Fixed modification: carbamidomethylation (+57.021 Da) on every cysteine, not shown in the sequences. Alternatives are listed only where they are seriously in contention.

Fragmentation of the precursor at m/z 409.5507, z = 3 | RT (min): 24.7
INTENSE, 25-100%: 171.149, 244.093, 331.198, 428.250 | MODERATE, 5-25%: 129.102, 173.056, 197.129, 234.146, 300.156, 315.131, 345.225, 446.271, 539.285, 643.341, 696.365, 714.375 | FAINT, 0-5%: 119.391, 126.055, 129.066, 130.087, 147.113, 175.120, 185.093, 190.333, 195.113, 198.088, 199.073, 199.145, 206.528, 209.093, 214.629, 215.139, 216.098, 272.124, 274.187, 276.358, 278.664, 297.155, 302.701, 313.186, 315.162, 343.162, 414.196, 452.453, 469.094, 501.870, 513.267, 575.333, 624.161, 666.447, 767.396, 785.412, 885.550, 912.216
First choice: VVN[+0.9840]GAAASQPPSK, confident, 99%
PTMs: deamidation on N3; Calculated monoisotopic mass: 1225.6303 Da; Mass error: +0.0 ppm; Intensity explained: 74%; Bonds covered: 8 of 12; Organism: Homo sapiens; Precursor neutral mass: 1225.630 Da
Peak annotations: int. GA = 129.066, y1-H2O = 129.102, y1-NH3 = 130.087, y1 = 147.113, a2 = 171.149, int. N[+0.9840]G = 173.056, int. PS = 185.093, int. PP = 195.113, int. SQ-H2O = 198.088, b2 = 199.145, y4^2 = 214.629, int. SQ = 216.098, y2 = 234.146, int. N[+0.9840]GA = 244.093, int. VN[+0.9840]G = 272.124, y3-H2O = 313.186, int. N[+0.9840]GAA = 315.131, y3 = 331.198, int. VN[+0.9840]GA = 343.162, y4 = 428.250, b6 = 513.267, y5-NH3 = 539.285, y6 = 643.341, y7-H2O = 696.365, y7 = 714.375, y8 = 785.412

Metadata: The sample under study is from Homo sapiens. The digesting enzyme was trypsin. The method of fragmentation was HCD.